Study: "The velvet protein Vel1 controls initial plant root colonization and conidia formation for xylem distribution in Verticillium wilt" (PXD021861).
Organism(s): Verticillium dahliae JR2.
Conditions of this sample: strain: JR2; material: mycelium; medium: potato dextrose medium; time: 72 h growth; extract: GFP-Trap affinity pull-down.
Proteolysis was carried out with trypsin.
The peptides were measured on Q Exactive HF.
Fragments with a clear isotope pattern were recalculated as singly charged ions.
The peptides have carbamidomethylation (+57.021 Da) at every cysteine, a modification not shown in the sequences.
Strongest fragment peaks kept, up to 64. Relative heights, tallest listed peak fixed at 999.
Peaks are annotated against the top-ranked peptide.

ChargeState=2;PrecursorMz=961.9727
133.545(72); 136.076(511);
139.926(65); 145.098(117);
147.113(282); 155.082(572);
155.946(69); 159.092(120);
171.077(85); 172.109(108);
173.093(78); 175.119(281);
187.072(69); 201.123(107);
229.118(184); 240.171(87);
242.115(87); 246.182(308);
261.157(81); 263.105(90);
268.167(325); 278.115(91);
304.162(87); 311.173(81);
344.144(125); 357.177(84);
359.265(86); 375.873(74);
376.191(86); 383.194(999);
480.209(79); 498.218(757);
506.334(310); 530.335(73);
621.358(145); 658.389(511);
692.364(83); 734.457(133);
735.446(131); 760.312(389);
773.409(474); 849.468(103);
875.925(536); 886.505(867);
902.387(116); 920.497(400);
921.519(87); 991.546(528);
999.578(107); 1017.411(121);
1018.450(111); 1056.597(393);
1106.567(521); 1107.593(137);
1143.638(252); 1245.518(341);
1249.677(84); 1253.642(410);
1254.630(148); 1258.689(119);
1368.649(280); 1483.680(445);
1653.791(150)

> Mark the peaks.
y1 +K 147.11, y2 +V 246.18, y3 +L 359.27, y4 +F 506.33, y5 +D 621.36, y6 +L 734.46, y7 +D 849.47, y8 +A 920.50, y9 +A 991.55, y10 +D 1106.57, y11 +F 1253.64, y12 +D 1368.65, y13 +D 1483.68, y15 +GL 1653.79, y16 2+ +P 875.93, b2 +TA 173.09, b2-H2O 155.08, a2 145.10, int PGL 268.17, int LDD 344.14, int PGLD 383.19, int PGLDD 498.22

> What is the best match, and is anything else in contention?
TAPGLDDFDAADLDFLVK
Chance of being right: 0.99
Other contenders: none

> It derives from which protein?
uS12 prolyl 3,4-dihydroxylase (BJF96_g2280, A0AA44WNC3), residues 314 to 331 (other genes whose proteins hold it: 1).

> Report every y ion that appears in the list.
y1, y2, y3, y4, y5, y6, y7, y8, y9, y10, y11, y12, y13, y15 and y16.

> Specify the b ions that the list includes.
b2.